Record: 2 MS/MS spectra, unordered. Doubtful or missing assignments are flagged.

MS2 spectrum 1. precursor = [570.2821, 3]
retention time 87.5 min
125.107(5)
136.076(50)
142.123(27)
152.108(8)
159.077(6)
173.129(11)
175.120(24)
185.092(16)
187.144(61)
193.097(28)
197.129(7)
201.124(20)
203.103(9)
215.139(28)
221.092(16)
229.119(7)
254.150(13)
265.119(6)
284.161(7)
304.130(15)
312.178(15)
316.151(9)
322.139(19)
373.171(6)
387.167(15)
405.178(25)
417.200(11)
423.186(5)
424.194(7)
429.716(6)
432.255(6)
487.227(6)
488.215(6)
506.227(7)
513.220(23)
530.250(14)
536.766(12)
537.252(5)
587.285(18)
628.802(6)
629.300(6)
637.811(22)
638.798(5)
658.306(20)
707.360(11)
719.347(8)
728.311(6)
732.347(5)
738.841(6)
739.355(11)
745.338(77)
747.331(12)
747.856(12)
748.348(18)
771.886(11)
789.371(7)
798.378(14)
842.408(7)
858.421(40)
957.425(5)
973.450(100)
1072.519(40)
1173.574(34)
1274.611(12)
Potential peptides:
- TLEEVTGDQM(ox)GVSGLR isolated at M+1 - 65%
- TVC(cam)YLLVQLM(ox)HC(cam)R - 5%
The evidence is split between these peptides.
Neutral mass: 1707.824 Da (M+1 peak)
Fragment annotation for the first candidate:
y1	175.120
a2	187.144
b2-H2O	197.129
b2	215.139
int. M(ox)GV	304.130
int. VTGD	373.171
y4	432.255
y14-NH3++	738.841
y14-NH3++ isotope	739.355
b9	973.450

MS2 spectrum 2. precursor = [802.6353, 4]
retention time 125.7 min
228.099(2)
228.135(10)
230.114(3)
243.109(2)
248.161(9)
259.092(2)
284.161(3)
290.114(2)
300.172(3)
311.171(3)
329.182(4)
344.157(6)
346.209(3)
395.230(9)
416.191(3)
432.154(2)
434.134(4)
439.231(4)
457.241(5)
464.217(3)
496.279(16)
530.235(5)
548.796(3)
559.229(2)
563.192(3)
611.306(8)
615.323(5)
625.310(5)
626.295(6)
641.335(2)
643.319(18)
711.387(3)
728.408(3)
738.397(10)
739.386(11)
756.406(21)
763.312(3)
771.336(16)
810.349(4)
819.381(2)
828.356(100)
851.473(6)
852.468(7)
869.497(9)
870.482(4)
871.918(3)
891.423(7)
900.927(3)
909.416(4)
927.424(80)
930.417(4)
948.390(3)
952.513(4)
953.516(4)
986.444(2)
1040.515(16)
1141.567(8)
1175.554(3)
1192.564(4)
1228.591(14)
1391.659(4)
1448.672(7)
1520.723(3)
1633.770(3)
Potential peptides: no reliable match
Neutral mass: 3206.512 Da

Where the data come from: Enzyme used for proteolysis: trypsin. MS/MS on Q Exactive, fragmentation by HCD.